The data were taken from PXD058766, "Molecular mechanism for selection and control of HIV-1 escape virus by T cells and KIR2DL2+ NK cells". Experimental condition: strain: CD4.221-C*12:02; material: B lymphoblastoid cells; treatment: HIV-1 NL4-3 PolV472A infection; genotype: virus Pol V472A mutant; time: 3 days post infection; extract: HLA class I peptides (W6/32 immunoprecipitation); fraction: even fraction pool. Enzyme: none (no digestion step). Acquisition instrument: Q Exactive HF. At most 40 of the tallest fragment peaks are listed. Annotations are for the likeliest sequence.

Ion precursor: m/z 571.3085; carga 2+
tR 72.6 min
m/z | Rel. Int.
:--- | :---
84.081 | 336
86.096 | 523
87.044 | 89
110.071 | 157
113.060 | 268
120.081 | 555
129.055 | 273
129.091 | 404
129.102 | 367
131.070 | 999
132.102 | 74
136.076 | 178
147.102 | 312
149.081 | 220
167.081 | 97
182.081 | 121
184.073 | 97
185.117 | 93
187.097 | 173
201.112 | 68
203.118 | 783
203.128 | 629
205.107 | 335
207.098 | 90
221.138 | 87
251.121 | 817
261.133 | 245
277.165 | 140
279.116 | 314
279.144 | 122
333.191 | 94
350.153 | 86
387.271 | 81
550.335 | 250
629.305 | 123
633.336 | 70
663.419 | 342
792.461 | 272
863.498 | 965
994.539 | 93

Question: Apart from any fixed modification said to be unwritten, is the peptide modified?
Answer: No reportable modification.

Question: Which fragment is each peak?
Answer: 863.498 y7 | 251.121 a2 | 120.081 imm. F | 86.096 imm. L/I | 663.419 y5 | 279.116 b2 | 792.461 y6 | 550.335 y4 | 136.076 imm. Y | 994.539 y8 | 350.153 b3 | 387.271 y3 | 132.102 y1

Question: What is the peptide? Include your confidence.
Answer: FMAELYRVL (99%)